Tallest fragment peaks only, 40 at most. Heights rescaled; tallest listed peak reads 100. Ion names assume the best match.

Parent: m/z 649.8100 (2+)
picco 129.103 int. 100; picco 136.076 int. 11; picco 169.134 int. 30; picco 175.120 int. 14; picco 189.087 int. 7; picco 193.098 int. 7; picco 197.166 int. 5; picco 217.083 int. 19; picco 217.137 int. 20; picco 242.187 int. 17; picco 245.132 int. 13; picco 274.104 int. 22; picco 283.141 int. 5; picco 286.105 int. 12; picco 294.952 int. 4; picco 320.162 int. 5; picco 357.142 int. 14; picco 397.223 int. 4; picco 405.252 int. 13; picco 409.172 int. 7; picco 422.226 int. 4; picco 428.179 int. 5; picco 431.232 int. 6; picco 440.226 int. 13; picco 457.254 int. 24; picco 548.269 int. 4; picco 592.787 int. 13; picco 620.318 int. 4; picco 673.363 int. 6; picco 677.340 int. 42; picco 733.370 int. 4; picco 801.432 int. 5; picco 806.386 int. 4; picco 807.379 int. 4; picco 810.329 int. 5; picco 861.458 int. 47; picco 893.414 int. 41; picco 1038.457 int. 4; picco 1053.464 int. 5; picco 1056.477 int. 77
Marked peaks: 175.12 -> y1; 457.25 -> y4; 620.32 -> y5; 677.34 -> y6; 806.39 -> y7; 893.41 -> y8; 1056.48 -> y9; 592.79 -> y10 2+; 440.23 -> y4-NH3; 274.10 -> int(SEG); 283.14 -> int(PGQ); 136.08 -> Imm-Y
Top hit: NKYSEGYPGQR
Reliability: 99%
Other candidates: none close
Mods: none
Elemental formula: C56H83N17O19
Theoretical neutral mass: 1297.6051 Da
Error: +0.3 ppm
Explained intensity: 42%
Bond coverage: 8 of 10
Protein match: Serine hydroxymethyltransferase, cytosolic (SHMT1, P34896)
Neutral mass: 1297.605 Da
Stretches of unproven order: P8-Q10

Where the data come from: In terms of species, the sample is from Homo sapiens. Which fragmentation method? HCD.